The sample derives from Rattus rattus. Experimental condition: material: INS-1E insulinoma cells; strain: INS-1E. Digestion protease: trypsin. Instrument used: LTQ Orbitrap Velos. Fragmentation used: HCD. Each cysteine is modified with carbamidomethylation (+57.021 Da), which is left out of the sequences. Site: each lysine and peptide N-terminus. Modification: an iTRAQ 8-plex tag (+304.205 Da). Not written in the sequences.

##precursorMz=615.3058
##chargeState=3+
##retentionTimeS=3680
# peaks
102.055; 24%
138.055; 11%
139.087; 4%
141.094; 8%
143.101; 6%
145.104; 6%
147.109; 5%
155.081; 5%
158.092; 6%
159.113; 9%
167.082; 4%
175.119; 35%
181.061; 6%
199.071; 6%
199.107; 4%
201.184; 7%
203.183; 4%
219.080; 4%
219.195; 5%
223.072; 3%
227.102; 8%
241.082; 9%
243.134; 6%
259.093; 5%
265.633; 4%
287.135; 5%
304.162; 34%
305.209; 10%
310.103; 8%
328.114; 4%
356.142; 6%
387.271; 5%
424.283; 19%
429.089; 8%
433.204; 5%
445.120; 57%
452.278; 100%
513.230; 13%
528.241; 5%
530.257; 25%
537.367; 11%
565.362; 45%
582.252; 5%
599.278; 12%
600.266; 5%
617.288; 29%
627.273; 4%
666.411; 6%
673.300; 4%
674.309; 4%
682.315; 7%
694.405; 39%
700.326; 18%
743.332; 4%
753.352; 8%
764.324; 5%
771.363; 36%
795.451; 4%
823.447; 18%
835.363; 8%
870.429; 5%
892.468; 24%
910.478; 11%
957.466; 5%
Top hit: FLEESVAM(ox)SPEER
Conf.: very strong
Modified residues: oxidation on M8 | Elemental formula: C72[13C]7H126N19[15N]O28S | Precursor error: -1.1 ppm | Cleavages seen: 12 of 12 | Measured neutral mass: 1842.896 Da | Residues the ladder does not order: none
Fragment annotation:
- y1, 175.119
- y2, 304.162
- y3, 433.204
- y4, 530.257
- y4 2+, 265.633
- y5, 617.288
- y6, 764.324
- y7, 835.363
- b1, 452.278
- b2, 565.362
- b3, 694.405
- b4, 823.447
- b5, 910.478
- y1-NH3, 158.092
- y2-NH3, 287.135
- y4-NH3, 513.230
- y5-H2O, 599.278
- y5-NH3, 600.266
- y6-CH4SO, 700.326
- y7-CH4SO, 771.363
- y8-CH4SO, 870.429
- y9-CH4SO, 957.466
- b5-H2O, 892.468
- a1, 424.283
- a2, 537.367
- a3, 666.411
- a4, 795.451
- int PE-CO, 199.107
- int AM(ox), 219.080
- int PE, 227.102
- int EE-H2O, 241.082
- int LE, 243.134
- int EE, 259.093
- int PEE, 356.142
- Imm-E, 102.055
- tag ion, 305.209